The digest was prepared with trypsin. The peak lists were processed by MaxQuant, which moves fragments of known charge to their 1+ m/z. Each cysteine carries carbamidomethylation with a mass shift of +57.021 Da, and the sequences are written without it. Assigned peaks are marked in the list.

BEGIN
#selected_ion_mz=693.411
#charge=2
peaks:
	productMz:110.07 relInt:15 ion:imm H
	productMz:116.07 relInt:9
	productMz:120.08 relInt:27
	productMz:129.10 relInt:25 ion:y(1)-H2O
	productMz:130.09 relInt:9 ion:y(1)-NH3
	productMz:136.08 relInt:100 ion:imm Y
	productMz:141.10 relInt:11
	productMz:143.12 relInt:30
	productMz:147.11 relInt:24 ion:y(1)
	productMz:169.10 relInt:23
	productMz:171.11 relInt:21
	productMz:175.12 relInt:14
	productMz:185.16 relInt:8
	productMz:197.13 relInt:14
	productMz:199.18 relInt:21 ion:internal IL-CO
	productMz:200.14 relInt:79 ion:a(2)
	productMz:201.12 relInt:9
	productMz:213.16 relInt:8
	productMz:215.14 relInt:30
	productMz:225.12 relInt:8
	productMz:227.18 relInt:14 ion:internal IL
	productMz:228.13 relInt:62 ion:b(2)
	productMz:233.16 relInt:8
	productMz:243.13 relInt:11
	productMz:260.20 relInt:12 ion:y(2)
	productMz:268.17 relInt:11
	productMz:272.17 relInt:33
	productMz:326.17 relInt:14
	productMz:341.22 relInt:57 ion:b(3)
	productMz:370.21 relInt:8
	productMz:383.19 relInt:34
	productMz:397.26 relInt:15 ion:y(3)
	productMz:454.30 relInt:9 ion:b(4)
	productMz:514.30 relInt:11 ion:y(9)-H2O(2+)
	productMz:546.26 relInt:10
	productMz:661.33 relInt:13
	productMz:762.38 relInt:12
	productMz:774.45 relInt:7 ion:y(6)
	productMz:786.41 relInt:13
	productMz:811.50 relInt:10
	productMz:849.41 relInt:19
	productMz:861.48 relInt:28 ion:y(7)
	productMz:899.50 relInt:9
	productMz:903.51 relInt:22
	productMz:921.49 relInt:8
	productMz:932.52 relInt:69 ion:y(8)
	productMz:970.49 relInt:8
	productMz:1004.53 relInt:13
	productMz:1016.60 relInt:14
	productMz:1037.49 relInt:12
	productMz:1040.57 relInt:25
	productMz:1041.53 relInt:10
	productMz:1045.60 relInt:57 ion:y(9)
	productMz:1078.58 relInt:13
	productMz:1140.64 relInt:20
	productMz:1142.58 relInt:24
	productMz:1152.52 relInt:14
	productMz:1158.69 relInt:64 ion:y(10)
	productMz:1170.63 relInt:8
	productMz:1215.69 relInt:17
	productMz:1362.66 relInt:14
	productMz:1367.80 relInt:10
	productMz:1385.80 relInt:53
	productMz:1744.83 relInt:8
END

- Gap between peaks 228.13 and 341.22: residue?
  Between the peaks lies a gap of 113.09, matching leucine or isoleucine (L/I), for which the residue mass is 113.08.

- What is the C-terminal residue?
  Lysine, K.

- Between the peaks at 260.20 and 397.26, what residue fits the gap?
  Observed 137.06, residue mass 137.06, matched to histidine (H).

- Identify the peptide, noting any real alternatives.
  #1 NILIASTYIHLK, 0.99

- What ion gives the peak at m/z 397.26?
  Ion y(3) is the peak at m/z 397.26: the last 3 residues (HLK), charge 1+.

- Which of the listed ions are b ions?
  b2, b3 and b4.

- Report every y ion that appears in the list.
  y1, y2, y3, y6, y7, y8, y9 and y10.

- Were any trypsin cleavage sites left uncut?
  No missed sites.